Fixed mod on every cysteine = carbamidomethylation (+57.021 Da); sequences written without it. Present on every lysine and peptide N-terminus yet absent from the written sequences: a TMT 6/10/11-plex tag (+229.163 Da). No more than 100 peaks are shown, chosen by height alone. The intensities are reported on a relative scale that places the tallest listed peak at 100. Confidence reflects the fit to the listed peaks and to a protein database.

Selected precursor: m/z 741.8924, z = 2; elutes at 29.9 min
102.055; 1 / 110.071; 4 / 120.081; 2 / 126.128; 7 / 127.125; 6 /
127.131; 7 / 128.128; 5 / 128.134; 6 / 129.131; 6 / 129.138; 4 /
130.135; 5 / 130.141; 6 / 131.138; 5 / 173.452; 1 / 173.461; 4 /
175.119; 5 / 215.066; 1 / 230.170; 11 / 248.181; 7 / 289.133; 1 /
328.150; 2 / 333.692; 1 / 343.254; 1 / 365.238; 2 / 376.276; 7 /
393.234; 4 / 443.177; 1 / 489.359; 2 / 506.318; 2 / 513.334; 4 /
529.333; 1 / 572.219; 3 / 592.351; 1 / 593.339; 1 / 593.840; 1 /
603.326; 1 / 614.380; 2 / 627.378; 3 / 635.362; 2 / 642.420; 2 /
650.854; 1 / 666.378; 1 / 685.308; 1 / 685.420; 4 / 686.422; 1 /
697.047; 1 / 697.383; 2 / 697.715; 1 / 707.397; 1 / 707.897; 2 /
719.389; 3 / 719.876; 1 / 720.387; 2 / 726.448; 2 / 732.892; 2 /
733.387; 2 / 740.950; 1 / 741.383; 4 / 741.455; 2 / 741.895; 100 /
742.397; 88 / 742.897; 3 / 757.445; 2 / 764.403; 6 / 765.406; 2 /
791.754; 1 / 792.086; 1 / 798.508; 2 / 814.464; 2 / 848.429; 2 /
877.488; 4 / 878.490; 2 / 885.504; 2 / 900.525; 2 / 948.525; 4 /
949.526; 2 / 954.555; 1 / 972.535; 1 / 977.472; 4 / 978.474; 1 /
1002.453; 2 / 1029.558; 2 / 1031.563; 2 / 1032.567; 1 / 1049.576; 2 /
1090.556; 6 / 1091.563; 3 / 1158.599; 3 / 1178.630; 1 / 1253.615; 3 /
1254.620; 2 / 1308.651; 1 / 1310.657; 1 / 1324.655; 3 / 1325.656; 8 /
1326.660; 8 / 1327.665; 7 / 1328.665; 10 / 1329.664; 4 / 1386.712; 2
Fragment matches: 175.12 -> y1, 719.39 -> y6, 848.43 -> y7, 977.47 -> y8, 1090.56 -> y9, 393.23 -> b1, 506.32 -> b2, 635.36 -> b3, 764.40 -> b4, 877.49 -> b5, 948.53 -> b6, 1049.58 -> b7, 289.13 -> y2-17, 1031.56 -> b7-18, 365.24 -> a1, 732.89 -> prec-18(2+), 733.39 -> prec-17(2+), 741.90 -> prec(2+), 102.06 -> E immonium, 230.17 -> tag ion, 126.13 -> tag reporter, 127.13 -> tag reporter, 127.13 -> tag reporter, 128.13 -> tag reporter, 128.13 -> tag reporter, 129.13 -> tag reporter, 129.14 -> tag reporter, 130.14 -> tag reporter, 130.14 -> tag reporter, 131.14 -> tag reporter, 720.39 -> y6 M+1, 742.40 -> prec(2+) M+1, 742.90 -> prec(2+) M+2, 765.41 -> b4 M+1, 878.49 -> b5 M+1, 949.53 -> b6 M+1, 978.47 -> y8 M+1, 1032.57 -> b7-18 M+1, 1091.56 -> y9 M+1
Call: YLEEIATQMR (0.99)
Chemical formula: C62[13C]4H108N15[15N]O20S
Calculated monoisotopic mass: 1481.7751 Da
Precursor mass error: -3.3 ppm
Explained intensity: 68%
Cleavages seen: 8 of 9
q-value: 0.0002
From protein: ATP-dependent 6-phosphofructokinase, platelet type (PFKP, Q01813)
Location: 487-496
Measured neutral mass: 1481.770 Da
Order not shown by the fragments: Q8-M9

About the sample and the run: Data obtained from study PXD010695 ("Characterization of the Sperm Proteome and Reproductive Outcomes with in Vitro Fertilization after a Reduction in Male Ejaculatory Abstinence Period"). The analysed material came from Homo sapiens. Experimental condition: material: sperm from semen; clinical group: normal. Digestion: trypsin. Acquisition details: instrument Orbitrap Fusion, fragmentation HCD.